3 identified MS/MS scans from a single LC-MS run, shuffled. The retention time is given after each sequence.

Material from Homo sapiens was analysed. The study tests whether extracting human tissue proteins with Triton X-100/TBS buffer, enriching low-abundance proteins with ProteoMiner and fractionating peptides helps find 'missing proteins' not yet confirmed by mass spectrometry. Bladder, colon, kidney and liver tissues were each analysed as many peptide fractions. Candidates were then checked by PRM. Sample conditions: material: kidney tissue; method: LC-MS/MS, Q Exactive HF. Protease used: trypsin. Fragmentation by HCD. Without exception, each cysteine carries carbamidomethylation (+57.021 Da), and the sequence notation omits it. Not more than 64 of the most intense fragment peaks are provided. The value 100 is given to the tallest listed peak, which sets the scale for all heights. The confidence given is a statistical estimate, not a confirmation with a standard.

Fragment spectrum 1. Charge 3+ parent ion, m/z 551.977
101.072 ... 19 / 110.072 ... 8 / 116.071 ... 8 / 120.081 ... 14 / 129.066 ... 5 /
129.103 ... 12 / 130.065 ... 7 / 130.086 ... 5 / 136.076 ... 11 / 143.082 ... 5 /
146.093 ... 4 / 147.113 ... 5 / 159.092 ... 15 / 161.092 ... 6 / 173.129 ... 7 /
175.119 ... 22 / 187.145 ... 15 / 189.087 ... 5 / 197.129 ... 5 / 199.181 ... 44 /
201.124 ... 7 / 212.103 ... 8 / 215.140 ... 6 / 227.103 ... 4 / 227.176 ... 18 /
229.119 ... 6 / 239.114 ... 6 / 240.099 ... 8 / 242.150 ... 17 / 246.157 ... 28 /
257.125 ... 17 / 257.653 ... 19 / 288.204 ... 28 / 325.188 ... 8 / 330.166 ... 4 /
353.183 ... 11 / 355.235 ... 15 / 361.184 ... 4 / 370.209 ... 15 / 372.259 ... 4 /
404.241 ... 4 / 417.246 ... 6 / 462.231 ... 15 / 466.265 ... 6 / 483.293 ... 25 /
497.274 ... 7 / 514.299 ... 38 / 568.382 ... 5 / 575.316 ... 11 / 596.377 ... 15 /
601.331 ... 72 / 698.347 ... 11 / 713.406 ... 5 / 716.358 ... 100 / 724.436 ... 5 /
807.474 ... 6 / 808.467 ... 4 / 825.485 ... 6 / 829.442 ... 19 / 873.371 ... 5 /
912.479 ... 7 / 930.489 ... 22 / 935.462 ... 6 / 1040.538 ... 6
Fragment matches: {"y6": 716.358, "y5": 601.331, "a2": 199.181, "y4": 514.299, "y2": 288.204, "b4": 483.293, "y1": 175.119, "y8": 930.489, "y4++": 257.653, "imm(Q)": 101.072, "y7": 829.442, "b2": 227.176, "int QQ": 257.125, "int LQ": 242.150, "int TL-CO": 187.145, "b5": 596.377, "int LQQ": 370.209, "b3": 355.235, "y6-H2O": 698.347, "y4-NH3": 497.274, "int LD-CO": 201.124, "y8-H2O": 912.479, "b7": 825.485, "y3": 417.246, "int LD": 229.119, "int TL": 215.140, "b4-NH3": 466.265, "b7-H2O": 807.474, "y9-H2O": 1040.538, "int TL-H2O": 197.129, "a5": 568.382, "b6": 724.436, "int TLD": 330.166, "int PE": 227.103}
Proposed peptides:
* LLQQLQTLDSPELR | 99%
RT: 68.8 min

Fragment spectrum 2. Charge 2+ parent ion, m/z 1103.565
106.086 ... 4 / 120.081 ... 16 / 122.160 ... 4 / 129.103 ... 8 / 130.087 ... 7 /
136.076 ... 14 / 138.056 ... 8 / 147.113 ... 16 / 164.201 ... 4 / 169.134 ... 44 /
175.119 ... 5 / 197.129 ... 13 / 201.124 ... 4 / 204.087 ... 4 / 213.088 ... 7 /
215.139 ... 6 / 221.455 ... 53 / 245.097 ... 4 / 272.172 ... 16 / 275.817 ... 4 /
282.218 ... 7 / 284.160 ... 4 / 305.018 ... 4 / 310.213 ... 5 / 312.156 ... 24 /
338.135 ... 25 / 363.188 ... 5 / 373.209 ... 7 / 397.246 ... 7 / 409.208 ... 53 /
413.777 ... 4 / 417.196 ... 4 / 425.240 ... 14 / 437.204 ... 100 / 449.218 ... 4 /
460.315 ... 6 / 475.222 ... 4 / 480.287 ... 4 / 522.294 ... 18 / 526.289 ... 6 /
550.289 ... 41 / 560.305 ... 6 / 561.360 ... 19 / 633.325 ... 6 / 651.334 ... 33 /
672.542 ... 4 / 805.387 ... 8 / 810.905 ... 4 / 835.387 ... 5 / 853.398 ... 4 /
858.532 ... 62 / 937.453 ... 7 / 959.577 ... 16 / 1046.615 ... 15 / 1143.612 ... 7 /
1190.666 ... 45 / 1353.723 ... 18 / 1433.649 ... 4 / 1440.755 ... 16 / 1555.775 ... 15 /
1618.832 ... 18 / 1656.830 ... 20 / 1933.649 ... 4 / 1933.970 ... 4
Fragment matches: {"b4": 437.204, "y8": 858.532, "a4": 409.208, "y12": 1190.666, "int PV-CO": 169.134, "b5": 550.289, "b6": 651.334, "b3": 338.135, "y16": 1656.830, "y5": 561.360, "a5": 522.294, "y13": 1353.723, "y14": 1440.755, "y1": 147.113, "y9": 959.577, "y15": 1555.775, "y10": 1046.615, "imm(Y)": 136.076, "int PV": 197.129, "y1-H2O": 129.103, "y1-NH3": 130.087, "a2": 213.088, "int IT": 215.139, "int PVITD": 526.289, "y4": 460.315, "b6-H2O": 633.325, "b8-H2O": 835.387, "int PVI": 310.213, "b8": 853.398, "int SI": 201.124, "int ITDS": 417.196}
Proposed peptides:
* [Gln->pyro-Glu]-QEPVITDSYSGSTPSITSLIK | 99%
RT: 89.0 min

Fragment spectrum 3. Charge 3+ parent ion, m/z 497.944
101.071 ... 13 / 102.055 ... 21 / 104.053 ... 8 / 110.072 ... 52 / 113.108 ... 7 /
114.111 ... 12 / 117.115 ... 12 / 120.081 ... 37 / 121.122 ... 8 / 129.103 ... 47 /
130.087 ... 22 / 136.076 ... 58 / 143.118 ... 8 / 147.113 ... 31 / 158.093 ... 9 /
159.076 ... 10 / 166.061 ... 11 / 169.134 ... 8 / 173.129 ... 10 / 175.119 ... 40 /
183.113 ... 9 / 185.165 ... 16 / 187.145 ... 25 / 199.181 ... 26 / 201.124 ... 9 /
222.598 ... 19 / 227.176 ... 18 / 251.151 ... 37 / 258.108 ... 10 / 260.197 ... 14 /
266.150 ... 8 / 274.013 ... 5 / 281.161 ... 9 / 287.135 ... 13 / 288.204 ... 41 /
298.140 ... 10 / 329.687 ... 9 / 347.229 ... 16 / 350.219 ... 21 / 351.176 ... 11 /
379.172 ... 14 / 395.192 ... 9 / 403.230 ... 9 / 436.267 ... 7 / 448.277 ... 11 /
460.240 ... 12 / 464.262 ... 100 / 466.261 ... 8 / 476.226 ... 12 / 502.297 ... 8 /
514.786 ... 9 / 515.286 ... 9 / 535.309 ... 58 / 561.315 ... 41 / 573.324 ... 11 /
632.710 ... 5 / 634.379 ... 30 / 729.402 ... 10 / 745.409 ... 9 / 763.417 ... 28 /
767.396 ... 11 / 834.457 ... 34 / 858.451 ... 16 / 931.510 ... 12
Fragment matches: {"b4": 464.262, "y5": 535.309, "imm(H)": 110.072, "y1-H2O": 129.103, "b5": 561.315, "b2": 251.151, "y8": 834.457, "y1": 147.113, "y6": 634.379, "y7": 763.417, "y1-NH3": 130.087, "imm(E)": 102.055, "b3": 350.219, "b8": 858.451, "y3": 347.229, "y2": 260.197, "y9": 931.510, "y4": 448.277, "int HVN": 351.176, "int PAE": 298.140, "b7": 729.402, "int SL-CO": 173.129, "b6++": 329.687, "y10++ M+1": 515.286, "b5++": 281.161, "y7-H2O": 745.409, "int SL-H2O": 183.113, "y10++": 514.786, "int SL": 201.124, "int PPAE": 395.192, "y9++": 466.261, "int PPA": 266.150, "a4": 436.267}
Proposed peptides:
* IHVNPPAEVSTSLK | 99%
RT: 44.1 min